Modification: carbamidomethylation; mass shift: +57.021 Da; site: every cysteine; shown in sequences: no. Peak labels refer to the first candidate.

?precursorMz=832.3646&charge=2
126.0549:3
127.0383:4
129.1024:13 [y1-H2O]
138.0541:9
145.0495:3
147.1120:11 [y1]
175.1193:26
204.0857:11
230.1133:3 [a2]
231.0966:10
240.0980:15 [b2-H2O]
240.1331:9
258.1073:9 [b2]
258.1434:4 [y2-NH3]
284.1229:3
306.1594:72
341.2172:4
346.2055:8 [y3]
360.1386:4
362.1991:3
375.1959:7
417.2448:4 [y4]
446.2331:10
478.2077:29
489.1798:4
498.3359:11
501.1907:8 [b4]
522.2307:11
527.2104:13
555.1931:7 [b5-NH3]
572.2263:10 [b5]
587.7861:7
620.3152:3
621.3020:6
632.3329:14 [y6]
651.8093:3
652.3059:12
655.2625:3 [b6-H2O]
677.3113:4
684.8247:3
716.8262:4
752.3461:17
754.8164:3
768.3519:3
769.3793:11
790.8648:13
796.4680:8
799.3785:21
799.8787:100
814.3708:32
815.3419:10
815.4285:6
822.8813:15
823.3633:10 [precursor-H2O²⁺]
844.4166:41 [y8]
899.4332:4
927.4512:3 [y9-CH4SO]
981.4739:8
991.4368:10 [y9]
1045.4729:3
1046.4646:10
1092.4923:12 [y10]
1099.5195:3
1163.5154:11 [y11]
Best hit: [Acetyl]-NTDQATM[Oxidation]PDNTAAQK
Confidence in the match: fairly confident, 85%
Close rivals: other (doubtful, 15%)
PTMs: acetylation on the N-terminus and oxidation on M7; Chemical formula: C65H106N20O29S; Theoretical neutral mass: 1662.7155 Da; Matched intensity: 26%; Bonds covered: 9 of 14; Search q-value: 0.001; Protein match: Myosin-14 (MYH14, Q7Z406); Position in protein: 385-399; Protein's organism: Homo sapiens; Measured neutral mass: 1662.715 Da; Order not shown by the fragments: N1-T2, D3-Q4, P8-D9, N10-T11, A13-Q14

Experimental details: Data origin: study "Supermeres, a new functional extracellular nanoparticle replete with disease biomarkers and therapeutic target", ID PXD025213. This one is from Homo sapiens. Protease used: trypsin. Fragmentation: HCD; instrument: Q Exactive Plus.